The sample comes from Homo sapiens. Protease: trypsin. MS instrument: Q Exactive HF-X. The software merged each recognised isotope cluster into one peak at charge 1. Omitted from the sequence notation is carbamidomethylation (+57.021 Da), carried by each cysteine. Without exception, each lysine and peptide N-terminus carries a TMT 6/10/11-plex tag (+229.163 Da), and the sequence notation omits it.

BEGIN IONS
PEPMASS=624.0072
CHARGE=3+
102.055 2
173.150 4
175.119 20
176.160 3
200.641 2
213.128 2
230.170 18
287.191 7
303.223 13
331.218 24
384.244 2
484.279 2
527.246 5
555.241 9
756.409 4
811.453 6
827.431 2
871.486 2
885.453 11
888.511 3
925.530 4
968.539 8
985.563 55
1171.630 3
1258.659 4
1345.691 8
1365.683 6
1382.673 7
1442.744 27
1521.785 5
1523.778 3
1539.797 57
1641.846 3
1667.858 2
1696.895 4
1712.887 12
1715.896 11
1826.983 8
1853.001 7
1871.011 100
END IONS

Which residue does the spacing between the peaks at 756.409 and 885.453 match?
Spacing 129.044 -> glutamate (E), residue mass 129.043.

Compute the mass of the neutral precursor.
Neutral mass: 1869.000 Da; formula: (m/z − 1.00728) × 3.

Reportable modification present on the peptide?
No.

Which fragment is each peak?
[(175.119, "y1 +R"), (888.511, "y6"), (985.563, "y7 +P"), (1171.630, "y9 +GE"), (1258.659, "y10 +S"), (1345.691, "y11 +S"), (1442.744, "y12 +P"), (1539.797, "y13 +P"), (331.218, "b1 +T"), (756.409, "b6"), (885.453, "b7 +E"), (871.486, "y6-NH3"), (968.539, "y7-NH3"), (484.279, "y7-H2O++"), (1521.785, "y13-H2O"), (303.223, "a1"), (555.241, "PPSSGE internal"), (811.453, "PPKSGD internal"), (102.055, "E immonium"), (230.170, "tag ion")]

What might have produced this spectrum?
TPPSSGEPPKSGDR (prob. 0.99)

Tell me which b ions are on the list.
b1, b6 and b7.

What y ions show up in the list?
y1, y6, y7, y9, y10, y11, y12 and y13.

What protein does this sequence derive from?
Microtubule-associated protein tau (MAPT, P10636), residues 498 to 511.

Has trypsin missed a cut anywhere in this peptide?
1, after K10.